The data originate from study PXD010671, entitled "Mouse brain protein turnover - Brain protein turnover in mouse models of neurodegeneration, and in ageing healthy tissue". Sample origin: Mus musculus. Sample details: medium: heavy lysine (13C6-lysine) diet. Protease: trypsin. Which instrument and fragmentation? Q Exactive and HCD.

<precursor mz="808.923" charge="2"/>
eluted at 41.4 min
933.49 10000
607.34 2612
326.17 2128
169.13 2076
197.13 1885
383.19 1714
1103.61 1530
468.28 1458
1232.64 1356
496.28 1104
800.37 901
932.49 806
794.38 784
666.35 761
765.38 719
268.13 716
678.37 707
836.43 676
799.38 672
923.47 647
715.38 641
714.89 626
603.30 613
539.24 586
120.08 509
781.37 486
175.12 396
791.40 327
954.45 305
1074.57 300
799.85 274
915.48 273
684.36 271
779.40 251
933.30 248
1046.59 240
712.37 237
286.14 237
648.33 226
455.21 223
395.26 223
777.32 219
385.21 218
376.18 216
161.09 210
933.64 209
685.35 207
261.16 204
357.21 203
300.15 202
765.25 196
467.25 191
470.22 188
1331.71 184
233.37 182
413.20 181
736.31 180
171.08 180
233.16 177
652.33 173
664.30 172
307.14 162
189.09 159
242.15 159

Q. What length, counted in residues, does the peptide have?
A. 16 residues in total.

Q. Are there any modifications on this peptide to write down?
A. Yes, modified as follows: a heavy SILAC label on K16.

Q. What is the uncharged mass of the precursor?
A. Applying (m/z − 1.00728) × 2 yields 1615.831 Da.

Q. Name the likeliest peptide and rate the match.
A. TSPVEGLPGTAPDLEK[+6.0201] [secure]

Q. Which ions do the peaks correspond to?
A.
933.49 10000 [y9]
607.34 2612 [y5]
326.17 2128 [internal PVE]
169.13 2076 [internal PV-CO]
197.13 1885 [internal PV]
383.19 1714 [internal PVEG]
1103.61 1530 [y11]
468.28 1458 [?]
1232.64 1356 [y12]
496.28 1104 [internal PVEGL]
800.37 901 [?]
932.49 806 [?]
794.38 784 [?]
666.35 761 [b7-H2O]
765.38 719 [?]
268.13 716 [b3-H2O]
678.37 707 [y6]
836.43 676 [y8]
799.38 672 [?]
923.47 647 [?]
715.38 641 [y14++ M+1]
714.89 626 [y14++]
603.30 613 [?]
539.24 586 [internal PGTAPD]
120.08 509 [?]
781.37 486 [?]
175.12 396 [?]
791.40 327 [?]
954.45 305 [?]
1074.57 300 [?]
799.85 274 [?]
915.48 273 [y9-H2O]
684.36 271 [b7]
779.40 251 [?]
933.30 248 [?]
1046.59 240 [y10]
712.37 237 [?]
286.14 237 [b3]
648.33 226 [?]
455.21 223 [internal PDLE]
395.26 223 [y3]
777.32 219 [?]
385.21 218 [b4]
376.18 216 [?]
161.09 210 [a2]
933.64 209 [?]
685.35 207 [?]
261.16 204 [?]
357.21 203 [a4]
300.15 202 [internal EGL]
765.25 196 [?]
467.25 191 [y9++]
470.22 188 [?]
1331.71 184 [y13]
233.37 182 [?]
413.20 181 [internal SPVE]
736.31 180 [?]
171.08 180 [b2-H2O]
233.16 177 [?]
652.33 173 [?]
664.30 172 [?]
307.14 162 [?]
189.09 159 [b2]
242.15 159 [?]

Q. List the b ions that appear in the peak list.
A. b2, b3, b4 and b7.

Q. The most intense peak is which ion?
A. The annotation at m/z 933.49 is y9, which stands for the last 9 residues (PGTAPDLEK), charge 1+.

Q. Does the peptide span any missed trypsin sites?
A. None.

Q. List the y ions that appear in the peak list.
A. y3, y5, y6, y8, y9, y10, y11, y12, y13 and y14.